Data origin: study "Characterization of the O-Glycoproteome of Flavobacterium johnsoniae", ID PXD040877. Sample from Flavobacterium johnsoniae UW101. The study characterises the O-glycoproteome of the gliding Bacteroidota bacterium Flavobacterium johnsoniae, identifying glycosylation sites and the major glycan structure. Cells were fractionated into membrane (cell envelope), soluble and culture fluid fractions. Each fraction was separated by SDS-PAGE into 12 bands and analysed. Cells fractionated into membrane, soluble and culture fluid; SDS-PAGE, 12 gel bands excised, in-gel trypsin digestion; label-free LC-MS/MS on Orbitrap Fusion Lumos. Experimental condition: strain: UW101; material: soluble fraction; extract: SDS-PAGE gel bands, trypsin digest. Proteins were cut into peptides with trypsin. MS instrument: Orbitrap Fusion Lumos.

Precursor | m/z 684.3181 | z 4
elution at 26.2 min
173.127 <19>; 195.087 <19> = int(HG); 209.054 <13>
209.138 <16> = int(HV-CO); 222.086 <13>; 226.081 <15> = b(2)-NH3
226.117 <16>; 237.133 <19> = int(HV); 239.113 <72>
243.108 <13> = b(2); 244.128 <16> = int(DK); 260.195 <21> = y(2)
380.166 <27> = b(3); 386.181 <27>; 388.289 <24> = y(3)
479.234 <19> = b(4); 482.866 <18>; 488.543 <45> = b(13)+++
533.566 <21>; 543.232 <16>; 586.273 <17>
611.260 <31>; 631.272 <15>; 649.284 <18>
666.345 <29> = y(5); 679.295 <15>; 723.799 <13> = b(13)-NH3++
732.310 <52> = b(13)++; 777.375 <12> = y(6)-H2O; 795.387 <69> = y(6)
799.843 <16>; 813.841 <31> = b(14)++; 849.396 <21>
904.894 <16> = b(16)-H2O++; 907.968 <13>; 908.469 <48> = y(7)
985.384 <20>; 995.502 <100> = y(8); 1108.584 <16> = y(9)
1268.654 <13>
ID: NQHVYHGGNFHGDYISLEM[Dioxidation]DKLK
Confidence: 0.65
Observed mass: 2733.243 Da